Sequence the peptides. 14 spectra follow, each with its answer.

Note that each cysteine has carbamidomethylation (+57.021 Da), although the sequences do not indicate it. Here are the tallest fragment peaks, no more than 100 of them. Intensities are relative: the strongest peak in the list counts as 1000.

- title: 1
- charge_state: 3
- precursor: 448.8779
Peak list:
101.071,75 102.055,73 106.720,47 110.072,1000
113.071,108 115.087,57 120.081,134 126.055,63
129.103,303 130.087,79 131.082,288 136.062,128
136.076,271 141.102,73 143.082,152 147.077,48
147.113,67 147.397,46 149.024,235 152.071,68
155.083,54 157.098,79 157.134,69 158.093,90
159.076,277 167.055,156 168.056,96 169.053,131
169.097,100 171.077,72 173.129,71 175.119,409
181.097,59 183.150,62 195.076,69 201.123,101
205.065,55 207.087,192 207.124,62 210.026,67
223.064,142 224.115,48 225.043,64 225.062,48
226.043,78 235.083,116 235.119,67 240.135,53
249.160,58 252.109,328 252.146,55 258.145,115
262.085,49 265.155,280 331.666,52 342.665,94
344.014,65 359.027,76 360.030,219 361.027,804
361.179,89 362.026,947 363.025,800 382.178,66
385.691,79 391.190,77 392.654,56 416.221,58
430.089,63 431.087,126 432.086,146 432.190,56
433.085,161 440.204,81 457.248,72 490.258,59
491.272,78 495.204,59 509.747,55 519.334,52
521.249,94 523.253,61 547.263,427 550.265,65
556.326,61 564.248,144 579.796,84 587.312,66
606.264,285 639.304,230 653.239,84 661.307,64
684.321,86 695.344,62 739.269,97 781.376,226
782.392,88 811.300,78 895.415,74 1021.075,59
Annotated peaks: 110.07 is immonium H; 158.09 is y1-NH3; 175.12 is y1; 181.10 is y3++; 224.12 is a2; 235.08 is b2-NH3; 252.11 is b2; 342.67 is y5++; 361.18 is y3; 391.19 is y6++; 547.26 is y4; 564.25 is b5; 661.31 is b6; 684.32 is y5; 781.38 is y6; 895.42 is y7
First choice: HNPTNPHWADR [99%]

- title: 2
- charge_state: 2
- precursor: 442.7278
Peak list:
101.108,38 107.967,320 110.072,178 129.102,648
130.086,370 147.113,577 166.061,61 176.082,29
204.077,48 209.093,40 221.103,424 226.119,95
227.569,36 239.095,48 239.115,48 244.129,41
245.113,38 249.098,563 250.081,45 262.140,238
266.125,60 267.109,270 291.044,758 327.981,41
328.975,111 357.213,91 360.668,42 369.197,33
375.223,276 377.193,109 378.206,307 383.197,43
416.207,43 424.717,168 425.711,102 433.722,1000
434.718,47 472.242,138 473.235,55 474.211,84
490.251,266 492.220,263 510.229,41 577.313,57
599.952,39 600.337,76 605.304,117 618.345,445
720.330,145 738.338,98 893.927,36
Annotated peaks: 101.11 is immonium K; 110.07 is immonium H; 129.10 is y1-H2O; 130.09 is y1-NH3; 147.11 is y1; 239.12 is a2; 244.13 is y2-H2O; 245.11 is y2-NH3; 249.10 is b2-H2O; 262.14 is y2; 267.11 is b2; 357.21 is y3-H2O; 360.67 is b6-H2O++; 369.20 is y6-H2O++; 375.22 is y3; 377.19 is b3-H2O; 378.21 is y6++; 433.72 is p-H2O++; 472.24 is y4-H2O; 490.25 is y4; 492.22 is b4-H2O; 510.23 is b4; 600.34 is y5-H2O; 605.30 is b5-H2O; 618.35 is y5; 720.33 is b6-H2O; 738.34 is b6
First choice: EHKDLDK [99%]

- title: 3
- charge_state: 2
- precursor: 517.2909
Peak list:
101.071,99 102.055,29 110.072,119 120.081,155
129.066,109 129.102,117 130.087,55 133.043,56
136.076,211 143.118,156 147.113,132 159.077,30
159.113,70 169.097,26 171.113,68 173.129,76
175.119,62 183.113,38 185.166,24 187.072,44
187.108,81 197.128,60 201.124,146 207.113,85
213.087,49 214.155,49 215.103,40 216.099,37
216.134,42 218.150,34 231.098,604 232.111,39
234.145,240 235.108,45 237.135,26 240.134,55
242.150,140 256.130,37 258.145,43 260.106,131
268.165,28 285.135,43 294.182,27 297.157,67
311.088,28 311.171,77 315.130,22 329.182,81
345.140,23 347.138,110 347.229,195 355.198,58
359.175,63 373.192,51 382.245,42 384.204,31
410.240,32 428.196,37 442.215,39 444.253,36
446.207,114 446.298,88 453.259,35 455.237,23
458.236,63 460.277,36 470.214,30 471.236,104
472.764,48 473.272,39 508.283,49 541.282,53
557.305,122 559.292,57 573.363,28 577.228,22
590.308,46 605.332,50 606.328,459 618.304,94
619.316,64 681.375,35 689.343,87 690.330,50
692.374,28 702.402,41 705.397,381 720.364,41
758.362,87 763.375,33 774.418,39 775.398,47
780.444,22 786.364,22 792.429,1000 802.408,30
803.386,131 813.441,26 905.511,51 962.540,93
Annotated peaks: 101.07 is a2; 129.07 is b2; 129.10 is y1-H2O; 130.09 is y1-NH3; 133.04 is immonium C(cam); 143.12 is internal GL-CO; 147.11 is y1; 159.11 is internal SV-CO; 169.10 is internal SV-H2O; 171.11 is internal GL; 173.13 is internal LS-CO; 183.11 is internal LS-H2O; 187.11 is internal SV; 201.12 is internal LS; 214.16 is a3; 216.13 is y2-H2O; 232.11 is internal VC-CO; 234.15 is y2; 240.13 is internal GLS-H2O; 242.15 is b3; 258.15 is internal GLS; 260.11 is internal VC; 311.17 is b4-H2O; 329.18 is b4; 347.14 is internal SVC; 347.23 is y3; 359.18 is internal VCV; 373.19 is internal CVL; 410.24 is b5-H2O; 444.25 is y8-H2O++; 446.21 is internal SVCV; 446.30 is y4; 453.26 is y8++; 472.76 is y9-H2O++; 508.28 is p-H2O++; 606.33 is y5; 705.40 is y6; 774.42 is y7-H2O; 775.40 is y7-NH3; 792.43 is y7; 905.51 is y8; 962.54 is y9
First choice: AGLSVCVLSK [99%]

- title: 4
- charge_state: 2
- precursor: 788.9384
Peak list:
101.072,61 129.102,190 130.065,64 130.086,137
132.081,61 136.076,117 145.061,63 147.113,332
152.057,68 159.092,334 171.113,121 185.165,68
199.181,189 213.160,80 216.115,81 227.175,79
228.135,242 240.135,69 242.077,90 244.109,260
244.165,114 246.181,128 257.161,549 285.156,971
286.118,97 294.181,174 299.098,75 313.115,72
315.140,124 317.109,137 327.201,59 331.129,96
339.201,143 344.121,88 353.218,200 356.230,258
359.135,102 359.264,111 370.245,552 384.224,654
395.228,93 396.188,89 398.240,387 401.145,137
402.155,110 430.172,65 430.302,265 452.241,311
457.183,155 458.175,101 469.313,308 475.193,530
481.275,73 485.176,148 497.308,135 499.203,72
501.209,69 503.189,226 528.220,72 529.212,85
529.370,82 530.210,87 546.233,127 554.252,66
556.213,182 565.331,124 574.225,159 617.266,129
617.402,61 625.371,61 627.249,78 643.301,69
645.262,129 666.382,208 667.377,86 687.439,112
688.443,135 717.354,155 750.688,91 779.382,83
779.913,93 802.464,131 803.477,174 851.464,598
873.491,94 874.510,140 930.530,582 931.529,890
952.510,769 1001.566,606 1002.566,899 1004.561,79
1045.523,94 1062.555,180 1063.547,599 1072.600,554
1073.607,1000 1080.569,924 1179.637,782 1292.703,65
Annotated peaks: 101.07 is immonium Q; 129.10 is y1-H2O; 130.09 is y1-NH3; 147.11 is y1; 171.11 is b2; 228.14 is b3; 257.16 is a4; 285.16 is b4; 294.18 is y2; 327.20 is internal GGLV; 370.25 is a5; 395.23 is y3; 398.24 is b5; 469.31 is a6; 497.31 is b6; 565.33 is y5; 625.37 is b7; 666.38 is y6; 851.46 is y8; 952.51 is y9; 1062.56 is y10-H2O; 1063.55 is y10-NH3; 1080.57 is y10; 1179.64 is y11
First choice: IGGGLVQTGQTLGTFK [99%]

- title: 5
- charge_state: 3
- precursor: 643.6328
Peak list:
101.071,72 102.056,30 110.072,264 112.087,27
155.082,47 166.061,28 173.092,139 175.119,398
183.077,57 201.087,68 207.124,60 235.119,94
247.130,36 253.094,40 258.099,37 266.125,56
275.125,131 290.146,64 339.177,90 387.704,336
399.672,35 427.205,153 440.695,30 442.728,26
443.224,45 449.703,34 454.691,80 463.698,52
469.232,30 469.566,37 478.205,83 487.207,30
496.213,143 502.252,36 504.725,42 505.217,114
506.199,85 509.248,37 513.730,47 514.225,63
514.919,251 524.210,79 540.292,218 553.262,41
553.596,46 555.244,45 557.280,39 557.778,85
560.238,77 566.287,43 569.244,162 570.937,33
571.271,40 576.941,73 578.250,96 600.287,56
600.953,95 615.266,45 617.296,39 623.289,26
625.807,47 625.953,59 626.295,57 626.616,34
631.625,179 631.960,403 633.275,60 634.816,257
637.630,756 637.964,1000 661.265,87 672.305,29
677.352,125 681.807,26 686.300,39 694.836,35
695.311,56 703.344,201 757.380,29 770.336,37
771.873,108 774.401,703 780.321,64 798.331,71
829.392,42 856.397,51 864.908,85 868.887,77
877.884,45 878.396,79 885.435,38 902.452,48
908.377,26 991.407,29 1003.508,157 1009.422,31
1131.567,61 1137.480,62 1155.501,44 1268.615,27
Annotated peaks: 101.07 is immonium Q; 102.06 is a1; 110.07 is immonium H; 112.09 is immonium R-NH3; 173.09 is a2; 175.12 is y1; 183.08 is b2-H2O; 201.09 is b2; 207.12 is internal PH-CO; 235.12 is internal PH; 247.13 is internal HH-CO; 253.09 is internal DH; 266.13 is internal HQ; 275.13 is internal HH; 290.15 is y2; 339.18 is y5++; 387.70 is y6++; 399.67 is b7++; 427.21 is y3; 442.73 is y7-H2O++; 443.22 is y7-NH3++; 454.69 is b8-H2O++; 463.70 is b8++; 496.21 is a5; 502.25 is y8++; 505.22 is b9-H2O++; 506.20 is b5-H2O; 514.23 is b9++; 524.21 is b5; 540.29 is y4; 553.26 is y13+++; 553.60 is y13+++ iso1; 557.28 is y9-H2O++; 557.78 is y9-NH3++; 566.29 is y9++; 569.24 is b10-H2O++; 576.94 is y14+++; 578.25 is b10++; 600.29 is internal PHLHD; 625.81 is y10-H2O++; 626.30 is y10-NH3++; 633.28 is a6; 634.82 is y10++; 637.63 is p-H2O+++; 637.96 is p-NH3+++; 661.27 is b6; 677.35 is y5; 686.30 is b12-H2O++; 694.84 is y11-NH3++; 695.31 is b12++; 703.34 is y11++; 757.38 is y6-NH3; 770.34 is a7; 771.87 is y12++; 774.40 is y6; 780.32 is b7-H2O; 798.33 is b7; 829.39 is y13++; 856.40 is y14-NH3++; 864.91 is y14++; 868.89 is b15-H2O++; 877.88 is b15++; 885.44 is y7-NH3; 902.45 is y7; 908.38 is b8-H2O; 1003.51 is y8; 1009.42 is b9-H2O; 1131.57 is y9; 1137.48 is b10-H2O; 1155.50 is b10; 1268.62 is y10
First choice: EAADHHHQTQPHLHDR [99%]

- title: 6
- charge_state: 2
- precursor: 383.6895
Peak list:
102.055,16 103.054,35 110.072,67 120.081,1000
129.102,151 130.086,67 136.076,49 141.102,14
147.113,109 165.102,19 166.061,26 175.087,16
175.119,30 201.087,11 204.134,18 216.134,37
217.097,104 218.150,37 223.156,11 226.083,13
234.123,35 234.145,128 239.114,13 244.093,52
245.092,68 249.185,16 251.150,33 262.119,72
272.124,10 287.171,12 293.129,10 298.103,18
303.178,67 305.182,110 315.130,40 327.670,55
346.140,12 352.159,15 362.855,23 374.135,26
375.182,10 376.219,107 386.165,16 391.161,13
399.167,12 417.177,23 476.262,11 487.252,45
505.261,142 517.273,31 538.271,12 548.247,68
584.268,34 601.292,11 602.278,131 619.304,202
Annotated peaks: 102.06 is immonium E; 120.08 is immonium F; 129.10 is y1-H2O; 130.09 is y1-NH3; 147.11 is y1; 201.09 is internal EA; 216.13 is y2-H2O; 226.08 is internal NE-H2O; 234.12 is a2; 234.15 is y2; 244.09 is internal NE; 245.09 is b2-NH3; 262.12 is b2; 272.12 is internal EAA; 287.17 is y3-H2O; 305.18 is y3; 315.13 is internal NEA; 374.14 is b3-NH3; 376.22 is y4; 386.17 is internal NEAA; 391.16 is b3; 487.25 is y5-H2O; 505.26 is y5; 601.29 is y6-H2O; 602.28 is y6-NH3; 619.30 is y6
First choice: FNEAASK [99%]

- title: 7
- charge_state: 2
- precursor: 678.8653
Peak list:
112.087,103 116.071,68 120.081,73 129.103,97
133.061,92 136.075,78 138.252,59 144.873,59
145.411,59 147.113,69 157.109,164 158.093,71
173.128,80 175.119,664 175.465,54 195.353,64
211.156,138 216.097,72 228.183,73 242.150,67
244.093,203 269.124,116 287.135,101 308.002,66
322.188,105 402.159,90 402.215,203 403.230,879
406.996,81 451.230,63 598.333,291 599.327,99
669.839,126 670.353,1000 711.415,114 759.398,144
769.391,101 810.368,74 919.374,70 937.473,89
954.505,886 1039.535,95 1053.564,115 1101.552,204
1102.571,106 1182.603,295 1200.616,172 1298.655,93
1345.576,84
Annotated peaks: 112.09 is immonium R-NH3; 157.11 is y1-H2O; 158.09 is y1-NH3; 175.12 is y1; 216.10 is internal QD-CO; 228.18 is a2; 242.15 is internal LQ; 244.09 is internal QD; 287.14 is y2-NH3; 403.23 is y3; 598.33 is b6; 670.35 is p-NH3++; 711.42 is b7; 759.40 is y6; 937.47 is b9-NH3; 954.51 is b9; 1053.56 is b10; 1101.55 is y10; 1182.60 is b11; 1200.62 is y11
First choice: RVAAAELQDVER [99%]

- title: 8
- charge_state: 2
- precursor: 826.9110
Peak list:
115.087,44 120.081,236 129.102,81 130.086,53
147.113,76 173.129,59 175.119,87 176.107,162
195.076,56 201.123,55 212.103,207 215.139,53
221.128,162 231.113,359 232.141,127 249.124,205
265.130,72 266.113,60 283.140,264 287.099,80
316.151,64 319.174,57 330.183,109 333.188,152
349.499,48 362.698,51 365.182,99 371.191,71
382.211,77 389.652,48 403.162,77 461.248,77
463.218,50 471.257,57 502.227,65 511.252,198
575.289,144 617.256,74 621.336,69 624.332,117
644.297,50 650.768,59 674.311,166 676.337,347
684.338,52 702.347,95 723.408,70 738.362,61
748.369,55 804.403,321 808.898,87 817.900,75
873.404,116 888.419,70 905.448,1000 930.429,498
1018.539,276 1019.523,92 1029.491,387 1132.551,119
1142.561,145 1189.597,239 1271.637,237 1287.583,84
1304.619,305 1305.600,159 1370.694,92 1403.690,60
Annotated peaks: 175.12 is y1; 195.08 is b2-NH3; 212.10 is b2; 265.13 is b3-H2O; 266.11 is b3-NH3; 283.14 is b3; 319.17 is y3; 365.18 is b4-NH3; 382.21 is b4; 511.25 is b5; 624.33 is b6; 674.31 is y6; 723.41 is b7; 817.90 is p-H2O++; 873.40 is y8; 930.43 is y9; 1029.49 is y10; 1142.56 is y11; 1271.64 is y12; 1370.69 is y13
First choice: NPAVEIVGAQPEEGSR [90%]
Likely also present: FTVDGNITQTNQTGR, charge 2, m/z 826.41; its peaks: 232.14 is y2; 249.12 is b2; 333.19 is y3; 461.25 is y4; 463.22 is b4; 575.29 is y5; 676.34 is y6; 905.45 is y8; 1189.60 is y11; 1304.62 is y12; 1403.69 is y13

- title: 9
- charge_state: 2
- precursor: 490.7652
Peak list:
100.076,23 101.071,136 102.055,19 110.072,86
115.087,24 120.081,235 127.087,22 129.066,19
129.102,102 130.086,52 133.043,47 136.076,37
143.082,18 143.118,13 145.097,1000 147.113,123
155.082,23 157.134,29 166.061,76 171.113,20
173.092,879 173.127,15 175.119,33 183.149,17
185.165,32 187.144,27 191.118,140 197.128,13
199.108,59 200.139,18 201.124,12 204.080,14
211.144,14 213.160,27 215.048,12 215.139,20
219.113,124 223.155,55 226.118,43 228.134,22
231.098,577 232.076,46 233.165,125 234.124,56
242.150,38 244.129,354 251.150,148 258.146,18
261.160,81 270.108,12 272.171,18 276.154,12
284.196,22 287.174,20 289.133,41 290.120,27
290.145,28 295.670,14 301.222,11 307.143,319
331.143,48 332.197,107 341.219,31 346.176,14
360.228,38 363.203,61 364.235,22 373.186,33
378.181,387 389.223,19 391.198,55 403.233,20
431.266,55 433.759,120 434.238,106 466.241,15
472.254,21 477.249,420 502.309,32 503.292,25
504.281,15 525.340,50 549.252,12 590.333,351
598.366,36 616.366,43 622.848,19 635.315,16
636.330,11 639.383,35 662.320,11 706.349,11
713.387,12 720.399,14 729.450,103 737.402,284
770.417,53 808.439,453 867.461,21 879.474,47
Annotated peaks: 115.09 is internal AA-CO; 120.08 is immonium F; 129.10 is y1-H2O; 130.09 is y1-NH3; 133.04 is immonium C(cam); 143.08 is internal AA; 143.12 is internal VA-CO; 145.10 is a2; 147.11 is y1; 155.08 is b2-H2O; 171.11 is internal VA; 173.09 is b2; 185.17 is internal IV-CO; 191.12 is internal AF-CO; 204.08 is internal AC-CO; 213.16 is internal IV; 219.11 is internal AF; 226.12 is b3-H2O; 232.08 is internal AC; 233.17 is internal FI-CO; 244.13 is b3; 261.16 is internal FI; 284.20 is internal IVA; 289.13 is y2-H2O; 290.12 is y2-NH3; 295.67 is y5++; 307.14 is y2; 331.14 is internal VAC; 332.20 is internal AFI; 360.23 is internal FIV; 363.20 is a4; 373.19 is b4-H2O; 378.18 is y3; 391.20 is b4; 403.23 is internal AAFI; 431.27 is internal AFIV; 477.25 is y4; 504.28 is b5; 590.33 is y5; 737.40 is y6; 808.44 is y7; 879.47 is y8
First choice: TAAFIVACK [99%]

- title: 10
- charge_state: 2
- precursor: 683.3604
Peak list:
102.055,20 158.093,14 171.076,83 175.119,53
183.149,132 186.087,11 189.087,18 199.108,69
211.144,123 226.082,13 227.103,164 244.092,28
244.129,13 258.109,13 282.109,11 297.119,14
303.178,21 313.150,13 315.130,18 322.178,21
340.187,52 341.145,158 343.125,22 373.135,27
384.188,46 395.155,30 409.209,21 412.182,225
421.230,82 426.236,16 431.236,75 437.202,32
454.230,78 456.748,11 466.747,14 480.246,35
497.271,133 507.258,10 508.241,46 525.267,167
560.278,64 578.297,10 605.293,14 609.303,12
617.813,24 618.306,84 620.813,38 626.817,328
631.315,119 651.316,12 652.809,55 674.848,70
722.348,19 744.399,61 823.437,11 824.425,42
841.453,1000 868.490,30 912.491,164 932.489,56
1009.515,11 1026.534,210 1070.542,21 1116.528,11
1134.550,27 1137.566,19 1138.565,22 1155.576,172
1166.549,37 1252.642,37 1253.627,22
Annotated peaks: 102.06 is immonium E; 158.09 is y1-NH3; 175.12 is y1; 183.15 is a2; 186.09 is internal NA; 199.11 is internal PE-CO; 211.14 is b2; 226.08 is internal EN-H2O; 227.10 is internal PE; 244.09 is internal EN; 258.11 is internal EQ; 297.12 is internal ENA-H2O; 303.18 is y2; 315.13 is internal ENA; 322.18 is b3-H2O; 340.19 is b3; 341.15 is internal PEN; 412.18 is internal PENA; 421.23 is y7++; 426.24 is a4; 431.24 is y3; 437.20 is b4-NH3; 454.23 is b4; 456.75 is y8++; 497.27 is a5; 507.26 is b5-H2O; 508.24 is b5-NH3; 525.27 is b5; 560.28 is y4; 578.30 is y10++; 605.29 is b6-NH3; 617.81 is y11-H2O++; 618.31 is y11-NH3++; 626.82 is y11++; 631.32 is y5; 674.85 is p-NH3++; 744.40 is y6; 823.44 is y7-H2O; 824.43 is y7-NH3; 841.45 is y7; 912.49 is y8; 1009.52 is y9-NH3; 1026.53 is y9; 1137.57 is y10-H2O; 1138.57 is y10-H2O iso1; 1155.58 is y10
First choice: LPENAPLAEQQR [99%]

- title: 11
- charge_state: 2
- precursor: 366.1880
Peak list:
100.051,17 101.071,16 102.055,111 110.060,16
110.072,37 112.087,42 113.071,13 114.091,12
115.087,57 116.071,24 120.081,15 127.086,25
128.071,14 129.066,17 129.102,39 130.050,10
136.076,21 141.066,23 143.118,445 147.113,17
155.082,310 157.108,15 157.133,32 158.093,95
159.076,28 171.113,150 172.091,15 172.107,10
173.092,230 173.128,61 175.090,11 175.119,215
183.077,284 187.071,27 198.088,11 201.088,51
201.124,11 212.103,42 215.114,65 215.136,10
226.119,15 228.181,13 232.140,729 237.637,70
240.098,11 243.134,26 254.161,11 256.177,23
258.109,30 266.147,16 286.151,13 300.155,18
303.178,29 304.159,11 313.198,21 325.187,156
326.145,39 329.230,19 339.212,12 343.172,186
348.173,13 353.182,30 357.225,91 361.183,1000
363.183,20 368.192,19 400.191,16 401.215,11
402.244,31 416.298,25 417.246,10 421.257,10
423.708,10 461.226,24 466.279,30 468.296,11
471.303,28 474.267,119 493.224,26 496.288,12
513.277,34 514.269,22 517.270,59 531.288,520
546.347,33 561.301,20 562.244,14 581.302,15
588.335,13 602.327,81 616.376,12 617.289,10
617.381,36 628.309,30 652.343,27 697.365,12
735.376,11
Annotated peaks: 101.07 is internal AG-CO; 102.06 is a1; 112.09 is immonium R-NH3; 129.07 is internal AG; 143.12 is internal GL-CO; 157.11 is y1-H2O; 158.09 is y1-NH3; 159.08 is internal EG-CO; 171.11 is internal GL; 173.09 is a2; 175.12 is y1; 183.08 is b2-H2O; 187.07 is internal EG; 201.09 is b2; 215.11 is y2-NH3; 232.14 is y2; 237.64 is y4++; 240.10 is b3-H2O; 243.13 is internal LE; 258.11 is b3; 266.15 is y5++; 300.16 is internal GLE; 343.17 is y3-H2O; 353.18 is b4-H2O; 361.18 is y3; 474.27 is y4; 513.28 is y5-H2O; 531.29 is y5; 602.33 is y6
First choice: EAGLEGR [99%]

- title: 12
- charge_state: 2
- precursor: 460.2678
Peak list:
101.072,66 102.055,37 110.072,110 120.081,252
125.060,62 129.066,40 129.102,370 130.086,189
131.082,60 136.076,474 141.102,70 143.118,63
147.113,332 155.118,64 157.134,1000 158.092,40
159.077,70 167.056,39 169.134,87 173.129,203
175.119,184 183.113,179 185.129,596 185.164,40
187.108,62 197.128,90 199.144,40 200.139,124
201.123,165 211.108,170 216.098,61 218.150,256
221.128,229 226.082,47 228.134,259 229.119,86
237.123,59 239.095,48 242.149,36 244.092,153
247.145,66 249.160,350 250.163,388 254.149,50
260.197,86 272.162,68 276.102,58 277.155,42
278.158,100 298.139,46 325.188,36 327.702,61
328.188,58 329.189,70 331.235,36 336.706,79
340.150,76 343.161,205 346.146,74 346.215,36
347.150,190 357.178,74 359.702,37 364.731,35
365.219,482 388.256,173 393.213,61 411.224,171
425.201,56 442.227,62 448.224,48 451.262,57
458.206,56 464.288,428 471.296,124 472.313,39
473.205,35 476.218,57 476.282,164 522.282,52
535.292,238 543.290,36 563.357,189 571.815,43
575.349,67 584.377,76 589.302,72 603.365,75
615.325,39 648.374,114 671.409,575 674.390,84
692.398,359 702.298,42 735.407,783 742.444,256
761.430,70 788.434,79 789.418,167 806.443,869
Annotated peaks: 129.10 is y1-H2O; 130.09 is y1-NH3; 147.11 is y1; 157.13 is a2; 185.13 is b2; 242.15 is internal GAL; 254.15 is b3-H2O; 260.20 is y2; 272.16 is b3; 276.10 is internal M[Oxidation]GA; 331.24 is y3; 388.26 is y4; 451.26 is p-H2O++; 471.30 is y5-CH4SO; 535.29 is y5; 584.38 is y6-CH4SO; 589.30 is b6; 648.37 is y6; 671.41 is y7-CH4SO; 735.41 is y7; 742.44 is y8-CH4SO; 788.43 is y8-H2O; 789.42 is y8-NH3; 806.44 is y8
First choice: LASLM[Oxidation]GALK [99%]

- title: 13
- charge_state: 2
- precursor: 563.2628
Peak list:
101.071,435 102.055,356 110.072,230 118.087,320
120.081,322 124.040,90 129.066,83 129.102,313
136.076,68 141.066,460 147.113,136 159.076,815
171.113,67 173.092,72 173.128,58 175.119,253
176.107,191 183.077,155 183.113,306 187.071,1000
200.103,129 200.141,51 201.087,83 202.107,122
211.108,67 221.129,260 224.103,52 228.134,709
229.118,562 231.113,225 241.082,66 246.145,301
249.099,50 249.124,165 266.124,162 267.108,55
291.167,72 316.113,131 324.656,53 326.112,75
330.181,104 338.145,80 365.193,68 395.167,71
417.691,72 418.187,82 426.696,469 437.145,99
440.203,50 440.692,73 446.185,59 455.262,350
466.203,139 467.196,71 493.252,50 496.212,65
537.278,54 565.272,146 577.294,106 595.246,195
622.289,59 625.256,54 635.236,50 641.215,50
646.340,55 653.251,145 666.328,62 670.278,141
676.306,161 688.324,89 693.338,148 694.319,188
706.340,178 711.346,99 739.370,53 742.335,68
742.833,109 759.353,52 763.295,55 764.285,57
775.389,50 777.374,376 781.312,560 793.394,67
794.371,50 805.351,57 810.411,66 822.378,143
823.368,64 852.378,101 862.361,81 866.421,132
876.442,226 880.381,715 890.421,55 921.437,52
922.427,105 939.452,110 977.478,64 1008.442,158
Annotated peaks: 101.07 is immonium Q; 102.06 is immonium E; 110.07 is immonium H; 118.09 is y1; 159.08 is a2; 187.07 is b2; 228.13 is y2-H2O; 229.12 is y2-NH3; 246.15 is y2; 316.11 is b3; 338.15 is internal AEH; 365.19 is internal HQV; 395.17 is internal EHQ; 440.69 is b8++; 455.26 is y4-H2O; 466.20 is internal AEHQ; 493.25 is internal HQVQ; 496.21 is b9-NH3++; 625.26 is a6; 635.24 is b6-H2O; 653.25 is b6; 739.37 is y6; 763.30 is b7-H2O; 764.29 is b7-NH3; 781.31 is b7; 793.39 is y7-NH3; 810.41 is y7; 862.36 is b8-H2O; 880.38 is b8; 921.44 is y8-H2O; 922.43 is y8-NH3; 939.45 is y8; 1008.44 is b9
First choice: GEEAEHQVQV [99%]

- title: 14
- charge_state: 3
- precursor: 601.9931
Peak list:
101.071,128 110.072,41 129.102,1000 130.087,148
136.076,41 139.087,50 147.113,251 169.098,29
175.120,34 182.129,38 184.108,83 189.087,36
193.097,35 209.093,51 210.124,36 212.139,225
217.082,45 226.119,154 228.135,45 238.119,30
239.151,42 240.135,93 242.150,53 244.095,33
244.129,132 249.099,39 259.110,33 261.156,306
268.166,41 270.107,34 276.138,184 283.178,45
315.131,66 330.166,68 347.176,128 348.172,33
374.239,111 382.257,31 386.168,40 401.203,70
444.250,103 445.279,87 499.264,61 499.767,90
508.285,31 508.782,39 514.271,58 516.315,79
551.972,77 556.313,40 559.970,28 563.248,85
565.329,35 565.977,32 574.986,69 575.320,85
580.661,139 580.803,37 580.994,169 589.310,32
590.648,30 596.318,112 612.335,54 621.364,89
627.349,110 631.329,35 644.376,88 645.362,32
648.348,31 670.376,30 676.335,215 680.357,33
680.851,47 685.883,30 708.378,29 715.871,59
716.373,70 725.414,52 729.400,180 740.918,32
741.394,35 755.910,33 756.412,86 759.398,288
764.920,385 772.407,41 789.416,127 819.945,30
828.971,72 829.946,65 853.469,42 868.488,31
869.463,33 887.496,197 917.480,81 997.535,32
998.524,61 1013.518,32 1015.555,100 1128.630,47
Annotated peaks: 101.07 is immonium Q; 129.10 is y1-H2O; 130.09 is y1-NH3; 147.11 is y1; 189.09 is internal SE-CO; 209.09 is b4-NH3++; 212.14 is b2-CH4SO; 217.08 is internal SE; 228.14 is internal LN; 242.15 is internal LQ; 244.10 is internal DQ; 244.13 is y2-NH3; 259.11 is b2-NH3; 261.16 is y2; 276.14 is b2; 283.18 is b3-CH4SO; 315.13 is internal DQA; 330.17 is internal SEL; 347.18 is b3; 374.24 is y3; 386.17 is internal DQAA; 401.20 is internal ASEL; 444.25 is y8++; 445.28 is y4; 499.77 is y9-NH3++; 508.29 is y9++; 508.78 is y9++ iso1; 516.32 is y5; 556.31 is y10-NH3++; 563.25 is b5; 580.66 is p-CH4SO+++; 580.80 is b10++; 580.99 is p-CH4SO+++ iso1; 596.32 is p-NH3+++; 612.34 is b6-CH4SO; 621.36 is y11++; 627.35 is y6-NH3; 644.38 is y6; 676.34 is b6; 680.36 is b12++; 685.88 is y12++; 715.87 is b13++; 716.37 is b13++ iso1; 729.40 is y13++; 741.39 is y7-H2O; 755.91 is y14-H2O++; 756.41 is y14-NH3++; 759.40 is y7; 764.92 is y14++; 772.41 is b14++; 789.42 is b7; 828.97 is y15++; 887.50 is y8; 917.48 is b8; 997.54 is y9-H2O; 998.52 is y9-NH3; 1015.56 is y9; 1128.63 is y10
First choice: M[Oxidation]KASELLQKDQAALNK [99%]

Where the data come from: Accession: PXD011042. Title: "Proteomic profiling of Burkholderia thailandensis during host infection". Species listed for the study: Homo sapiens and Burkholderia thailandensis. The study applies BONCAT labelling (azidonorleucine incorporated through an engineered methionyl-tRNA synthetase, then biotin click chemistry and streptavidin enrichment) to Burkholderia thailandensis. It profiles the bacterial proteome during infection of A549 human lung epithelial cells and compares it with bacterial monoculture in LB. Input lysates and enriched eluates were analysed, with three biological replicates per condition for the quantitative comparison. Enzymatic digestion was performed using trypsin. Measurements were performed with Q Exactive as the instrument.